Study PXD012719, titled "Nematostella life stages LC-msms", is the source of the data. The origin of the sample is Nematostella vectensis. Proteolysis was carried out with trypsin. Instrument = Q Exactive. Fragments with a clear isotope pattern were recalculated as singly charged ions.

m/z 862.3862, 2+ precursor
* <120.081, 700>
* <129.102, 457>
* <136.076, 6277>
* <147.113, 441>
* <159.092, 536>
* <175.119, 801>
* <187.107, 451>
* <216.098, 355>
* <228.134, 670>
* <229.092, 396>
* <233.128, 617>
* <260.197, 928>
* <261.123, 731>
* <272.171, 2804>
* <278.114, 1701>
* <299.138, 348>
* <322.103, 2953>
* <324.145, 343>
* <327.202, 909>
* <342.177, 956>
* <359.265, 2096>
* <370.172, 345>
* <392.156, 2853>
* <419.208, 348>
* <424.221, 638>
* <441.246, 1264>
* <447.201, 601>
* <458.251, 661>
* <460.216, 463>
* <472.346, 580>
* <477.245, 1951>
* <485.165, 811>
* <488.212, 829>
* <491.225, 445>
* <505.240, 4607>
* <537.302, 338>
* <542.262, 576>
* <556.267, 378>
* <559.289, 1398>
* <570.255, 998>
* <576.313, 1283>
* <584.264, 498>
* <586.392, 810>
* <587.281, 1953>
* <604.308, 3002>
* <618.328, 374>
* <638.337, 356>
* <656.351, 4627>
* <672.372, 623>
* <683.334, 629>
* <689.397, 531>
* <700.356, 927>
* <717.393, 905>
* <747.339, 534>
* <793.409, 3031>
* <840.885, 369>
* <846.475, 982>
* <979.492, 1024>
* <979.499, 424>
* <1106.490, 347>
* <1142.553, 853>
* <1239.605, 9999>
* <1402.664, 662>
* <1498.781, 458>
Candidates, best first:
1) (carb)-DYYPYWHPTPWR, fair, 80%
Measured neutral mass: 1722.758 Da
Fragment matches:
1239.605	y(9)
136.076	Y immonium
656.351	y(5)
793.409	y(6)
322.103	b(2)
979.492	y(7)
1142.553	y(8)
485.165	b(3)
175.119	y(1)
261.123	internal YP
1402.664	y(10)
458.251	y(3)
233.128	internal YP-CO
447.201	internal PYW
159.092	W immonium
584.264	internal PYWH
638.337	y(5)-H2O
324.145	internal WH